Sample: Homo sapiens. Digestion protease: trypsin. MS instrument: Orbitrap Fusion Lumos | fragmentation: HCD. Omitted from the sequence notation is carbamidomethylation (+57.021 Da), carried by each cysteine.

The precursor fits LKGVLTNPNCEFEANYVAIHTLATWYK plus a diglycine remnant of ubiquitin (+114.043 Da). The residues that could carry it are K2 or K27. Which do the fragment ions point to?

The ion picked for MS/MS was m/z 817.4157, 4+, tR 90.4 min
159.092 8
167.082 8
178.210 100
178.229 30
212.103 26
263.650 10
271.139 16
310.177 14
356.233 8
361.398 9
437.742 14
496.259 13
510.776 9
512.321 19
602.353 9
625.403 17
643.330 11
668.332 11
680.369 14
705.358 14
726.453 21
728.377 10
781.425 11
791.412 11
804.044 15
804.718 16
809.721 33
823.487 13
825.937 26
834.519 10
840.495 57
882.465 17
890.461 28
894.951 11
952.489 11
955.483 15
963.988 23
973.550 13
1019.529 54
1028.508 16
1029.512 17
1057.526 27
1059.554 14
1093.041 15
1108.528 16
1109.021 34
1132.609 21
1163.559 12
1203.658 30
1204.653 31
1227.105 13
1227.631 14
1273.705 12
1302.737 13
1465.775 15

So it is K2: LK[GG]GVLTNPNCEFEANYVAIHTLATWYK. On the basis of y20+++ at 809.721, b7 at 840.495 and y8 at 1019.529, the site that fits is K2, not K27.

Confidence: confident
Ion assignments: {"310.177": "y2", "496.259": "y3", "668.332": "y5", "781.425": "y6", "882.465": "y7", "1019.529": "y8", "1132.609": "y9", "1203.658": "y10", "1302.737": "y11", "1465.775": "y12", "825.937": "y14++", "890.461": "y15++", "963.988": "y16++", "1028.508": "y17++", "1108.528": "y18++", "809.721": "y20+++", "356.233": "b2", "512.321": "b4", "625.403": "b5", "726.453": "b6", "840.495": "b7", "955.483": "y16-NH3++", "212.103": "internal NP", "159.092": "immonium W", "1109.021": "y18++ M+1", "1204.653": "y10 M+1"}